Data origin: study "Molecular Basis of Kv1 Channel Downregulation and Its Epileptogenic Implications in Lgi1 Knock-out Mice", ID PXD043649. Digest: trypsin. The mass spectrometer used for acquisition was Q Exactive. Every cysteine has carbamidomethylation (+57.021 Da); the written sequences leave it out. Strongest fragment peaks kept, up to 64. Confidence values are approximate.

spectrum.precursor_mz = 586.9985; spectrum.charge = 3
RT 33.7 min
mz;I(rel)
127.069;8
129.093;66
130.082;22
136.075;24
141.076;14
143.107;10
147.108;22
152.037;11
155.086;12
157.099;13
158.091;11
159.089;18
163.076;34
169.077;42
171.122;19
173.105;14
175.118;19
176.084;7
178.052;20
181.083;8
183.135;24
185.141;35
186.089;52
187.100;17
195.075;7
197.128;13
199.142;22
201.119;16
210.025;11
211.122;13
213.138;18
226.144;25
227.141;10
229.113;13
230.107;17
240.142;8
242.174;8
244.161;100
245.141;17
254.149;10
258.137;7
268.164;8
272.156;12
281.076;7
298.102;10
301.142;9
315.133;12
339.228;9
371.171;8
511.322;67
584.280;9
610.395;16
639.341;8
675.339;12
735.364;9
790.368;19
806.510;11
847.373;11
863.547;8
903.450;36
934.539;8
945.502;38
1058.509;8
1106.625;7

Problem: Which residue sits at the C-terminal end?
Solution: Lysine, symbol K.

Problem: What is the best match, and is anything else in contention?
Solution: GQEPLKDQGPVVPGLPK
Match confidence: 99%

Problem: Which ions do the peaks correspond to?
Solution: 158.091: a2 | 186.089: b2 | 227.141: y2-NH3 | 244.161: y2 | 254.149: GPV internal | 268.164: PGL internal | 298.102: b3-NH3 | 315.133: b3 | 511.322: y5 | 610.395: y6 | 806.510: y8 | 863.547: y9 | 1106.625: y11

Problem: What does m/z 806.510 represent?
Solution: m/z 806.510 = y8; the last 8 residues (PVVPGLPK), charge 1+.

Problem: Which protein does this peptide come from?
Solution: Microtubule-associated protein 6 (Map6, Q7TSJ2), residues 602 to 618.

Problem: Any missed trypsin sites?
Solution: The count is 1, after K6.